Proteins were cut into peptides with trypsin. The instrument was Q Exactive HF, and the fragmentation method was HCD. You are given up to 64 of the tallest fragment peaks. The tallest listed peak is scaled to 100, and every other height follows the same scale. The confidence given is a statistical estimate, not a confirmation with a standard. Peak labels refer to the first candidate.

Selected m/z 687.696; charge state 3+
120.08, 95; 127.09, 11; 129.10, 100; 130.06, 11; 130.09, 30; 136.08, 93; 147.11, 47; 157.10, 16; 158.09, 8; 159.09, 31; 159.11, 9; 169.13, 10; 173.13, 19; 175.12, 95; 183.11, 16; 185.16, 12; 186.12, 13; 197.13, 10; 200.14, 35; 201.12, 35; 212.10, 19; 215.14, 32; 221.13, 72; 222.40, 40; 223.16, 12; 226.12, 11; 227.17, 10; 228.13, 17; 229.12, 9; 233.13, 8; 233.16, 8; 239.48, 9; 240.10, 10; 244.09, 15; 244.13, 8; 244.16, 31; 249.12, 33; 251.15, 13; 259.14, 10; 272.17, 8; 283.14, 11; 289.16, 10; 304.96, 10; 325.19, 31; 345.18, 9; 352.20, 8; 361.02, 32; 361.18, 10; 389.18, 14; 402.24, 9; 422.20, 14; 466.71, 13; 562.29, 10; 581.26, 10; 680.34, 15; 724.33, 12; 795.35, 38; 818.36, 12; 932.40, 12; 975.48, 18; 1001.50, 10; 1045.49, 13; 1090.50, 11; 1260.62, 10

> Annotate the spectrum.
ion	m/z
y1	175.12
y2	289.16
y4	581.26
y5	680.34
y6	795.35
y7	932.40
y7^2	466.71
y8	1045.49
b2	228.13
b6^2	345.18
y1-17	158.09
y6-18^2	389.18
a2	200.14
imm. Y	136.08

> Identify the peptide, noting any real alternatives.
QVLHPNIITLHDVYENR
How sure: firm, 99%

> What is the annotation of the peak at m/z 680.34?
The peak at m/z 680.34 belongs to y5, i.e. the last 5 residues (VYENR), charge 1+.